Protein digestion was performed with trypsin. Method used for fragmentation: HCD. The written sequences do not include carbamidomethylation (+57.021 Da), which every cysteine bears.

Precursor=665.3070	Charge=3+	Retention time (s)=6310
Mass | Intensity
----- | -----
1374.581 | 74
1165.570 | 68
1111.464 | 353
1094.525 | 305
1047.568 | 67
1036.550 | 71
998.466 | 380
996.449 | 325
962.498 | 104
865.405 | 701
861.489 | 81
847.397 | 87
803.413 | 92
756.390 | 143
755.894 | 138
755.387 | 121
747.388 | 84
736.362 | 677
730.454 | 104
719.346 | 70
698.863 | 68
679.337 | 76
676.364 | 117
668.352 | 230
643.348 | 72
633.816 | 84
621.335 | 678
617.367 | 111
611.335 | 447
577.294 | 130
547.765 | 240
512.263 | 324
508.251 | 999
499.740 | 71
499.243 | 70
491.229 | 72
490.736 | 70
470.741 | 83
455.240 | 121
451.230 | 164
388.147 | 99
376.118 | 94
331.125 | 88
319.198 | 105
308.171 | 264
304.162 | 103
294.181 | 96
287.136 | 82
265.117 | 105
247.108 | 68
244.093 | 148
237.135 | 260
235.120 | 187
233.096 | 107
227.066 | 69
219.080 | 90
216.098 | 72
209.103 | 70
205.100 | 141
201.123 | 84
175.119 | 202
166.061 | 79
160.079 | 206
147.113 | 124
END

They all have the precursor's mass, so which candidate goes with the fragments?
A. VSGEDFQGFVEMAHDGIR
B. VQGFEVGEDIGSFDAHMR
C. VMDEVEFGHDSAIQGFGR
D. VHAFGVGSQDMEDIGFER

D, sequence VHAFGVGSQDMEDIGFER. b and y ions matched to peaks: 2 for A, 1 for B, 1 for C and 18 for D.

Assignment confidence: 0.99
Peak labels: 175.119 is y1, 304.162 is y2, 451.230 is y3, 508.251 is y4, 621.335 is y5, 736.362 is y6, 865.405 is y7, 996.449 is y8, 1111.464 is y9, 237.135 is b2, 308.171 is b3, 455.240 is b4, 512.263 is b5, 611.335 is b6, 668.352 is b7, 755.387 is b8, 998.466 is b10, 499.740 is b10^2, 287.136 is y2-NH3, 491.229 is y4-NH3, 719.346 is y6-NH3, 847.397 is y7-H2O, 490.736 is b10-H2O^2, 209.103 is internal HA, 216.098 is internal SQ, 244.093 is internal QD, 331.125 is internal SQD, 376.118 is internal DME, 388.147 is internal GSQD